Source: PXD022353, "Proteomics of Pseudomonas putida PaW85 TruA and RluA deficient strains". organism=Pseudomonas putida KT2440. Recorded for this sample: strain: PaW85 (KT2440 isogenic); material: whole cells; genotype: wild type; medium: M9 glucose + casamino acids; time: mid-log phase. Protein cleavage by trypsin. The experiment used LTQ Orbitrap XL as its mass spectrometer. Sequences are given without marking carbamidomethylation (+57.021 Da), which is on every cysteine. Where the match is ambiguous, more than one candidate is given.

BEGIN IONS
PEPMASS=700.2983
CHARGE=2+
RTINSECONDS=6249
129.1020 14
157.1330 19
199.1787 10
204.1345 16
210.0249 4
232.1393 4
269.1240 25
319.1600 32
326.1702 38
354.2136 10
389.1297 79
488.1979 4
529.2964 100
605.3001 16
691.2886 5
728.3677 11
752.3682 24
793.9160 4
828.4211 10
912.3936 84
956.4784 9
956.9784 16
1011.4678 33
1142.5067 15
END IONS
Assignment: CPMVCFSASGGAR - strong
Modified residues: only the fixed ones
Monoisotopic mass: 1398.5843 Da
Precursor error: -1.6 ppm
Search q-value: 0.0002
Protein's organism: Pseudomonas putida
Measured neutral mass: 1398.582 Da
Peak assignments:
ion	m/z
b3	389.1297
b4	488.1979
y7	605.3001
prec-H2O++	691.2886
y8	752.3682
y9	912.3936
y10	1011.4678
y11	1142.5067